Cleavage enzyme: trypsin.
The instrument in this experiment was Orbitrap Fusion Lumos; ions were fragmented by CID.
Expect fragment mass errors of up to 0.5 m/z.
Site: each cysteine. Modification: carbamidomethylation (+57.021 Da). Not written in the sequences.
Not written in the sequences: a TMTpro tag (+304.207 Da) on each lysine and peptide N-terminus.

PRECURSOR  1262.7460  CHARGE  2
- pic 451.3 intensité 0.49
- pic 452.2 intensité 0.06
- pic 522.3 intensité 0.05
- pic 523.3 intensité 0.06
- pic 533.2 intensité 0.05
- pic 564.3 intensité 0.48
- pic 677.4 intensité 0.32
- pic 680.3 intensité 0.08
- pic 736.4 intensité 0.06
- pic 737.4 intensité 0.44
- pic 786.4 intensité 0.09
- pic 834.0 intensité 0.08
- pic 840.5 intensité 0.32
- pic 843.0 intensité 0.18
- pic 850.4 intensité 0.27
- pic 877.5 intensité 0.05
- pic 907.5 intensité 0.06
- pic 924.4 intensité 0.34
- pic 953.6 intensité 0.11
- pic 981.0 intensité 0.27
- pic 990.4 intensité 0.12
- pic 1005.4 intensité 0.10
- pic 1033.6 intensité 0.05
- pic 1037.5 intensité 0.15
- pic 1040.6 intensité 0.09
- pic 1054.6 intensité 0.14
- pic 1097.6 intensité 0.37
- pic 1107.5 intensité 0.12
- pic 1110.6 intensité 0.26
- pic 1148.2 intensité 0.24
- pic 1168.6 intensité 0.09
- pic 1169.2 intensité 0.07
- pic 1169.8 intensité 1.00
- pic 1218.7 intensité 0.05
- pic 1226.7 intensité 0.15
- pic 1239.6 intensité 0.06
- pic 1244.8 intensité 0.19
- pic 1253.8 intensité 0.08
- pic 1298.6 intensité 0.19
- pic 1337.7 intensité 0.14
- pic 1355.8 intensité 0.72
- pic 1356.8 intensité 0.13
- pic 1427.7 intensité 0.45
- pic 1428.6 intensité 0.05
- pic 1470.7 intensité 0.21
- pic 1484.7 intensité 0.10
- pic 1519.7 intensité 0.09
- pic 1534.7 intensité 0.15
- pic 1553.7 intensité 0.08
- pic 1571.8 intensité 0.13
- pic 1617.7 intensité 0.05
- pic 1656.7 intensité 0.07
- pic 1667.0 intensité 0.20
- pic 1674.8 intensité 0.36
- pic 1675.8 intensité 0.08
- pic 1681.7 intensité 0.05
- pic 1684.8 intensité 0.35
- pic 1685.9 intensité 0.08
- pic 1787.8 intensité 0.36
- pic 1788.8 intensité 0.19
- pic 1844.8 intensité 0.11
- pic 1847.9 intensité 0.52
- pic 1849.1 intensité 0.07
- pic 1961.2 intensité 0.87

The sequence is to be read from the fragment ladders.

The precursor ion (m/z 1262.7460, charge 2+) has a neutral mass of 2523.477 Da.

y ladder, starting at 19.018 for water plus a proton, read from the C-terminus:
y1 451.3: +432.3 = K(+304.21)
y2 564.3: +113.0 = L/I
y3 677.4: +113.1 = L/I
y4 840.5: +163.1 = Y
y5 953.6: +113.1 = L/I
y6 1040.6: +87.0 = S
y7 1097.6: +57.0 = G
y8 1226.7: +129.1 = E
y9 1355.8: +129.1 = E
y10 1470.7: +114.9 = D
y11 1617.7: +147.0 = F
y12 1674.8: +57.1 = G
y13 1787.8: +113.0 = L/I
Taking the last y ion from MH+ leaves 736.7 = K(+304.21) with the terminal +304.21

Starting from a proton (1.007), the b series reads from the N-terminus:
b1 737.4: +736.4 = K(+304.21) with the terminal +304.21
b2 850.4: +113.0 = L/I
b3 907.5: +57.1 = G
b4 1054.6: +147.1 = F
b5 1169.8: +115.2 = D
b6 1298.6: +128.8 = E
b7 1427.7: +129.1 = E
b8 1484.7: +57.0 = G
b9 1571.8: +87.1 = S
b10 1684.8: +113.0 = L/I
b11 1847.9: +163.1 = Y
b12 1961.2: +113.3 = L/I
Subtracting water and the last b ion from MH+: 545.3 = tentatively K(+304.21) + L/I, order unknown

The spectrum matches KLGFDEEGSLYILK, whose calculated mass is 2523.477 Da. The steps do not tell L from I, so the letters chosen there are not shown by the ladders.

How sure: near certain, 99%
Annotated peaks: y1 = 451.3 | y1+i = 452.2 | y2 = 564.3 | y3 = 677.4 | y10^2 = 736.4 | b1 = 737.4 | b9^2 = 786.4 | y4 = 840.5 | b10^2 = 843.0 | b2 = 850.4 | b3 = 907.5 | b11^2 = 924.4 | y5 = 953.6 | b12^2 = 981.0 | b4-NH3 = 1037.5 | y6 = 1040.6 | b4 = 1054.6 | y7 = 1097.6 | b5 = 1169.8 | y8 = 1226.7 | precursor-H2O^2 = 1253.8 | b6 = 1298.6 | y9-H2O = 1337.7 | y9 = 1355.8 | y9+i = 1356.8 | b7 = 1427.7 | b7+i = 1428.6 | y10 = 1470.7 | b8 = 1484.7 | b9-H2O = 1553.7 | b9 = 1571.8 | y11 = 1617.7 | y12 = 1674.8 | y12+i = 1675.8 | b10 = 1684.8 | b10+i = 1685.9 | y13 = 1787.8 | y13+i = 1788.8 | b11 = 1847.9 | b11+i = 1849.1 | b12 = 1961.2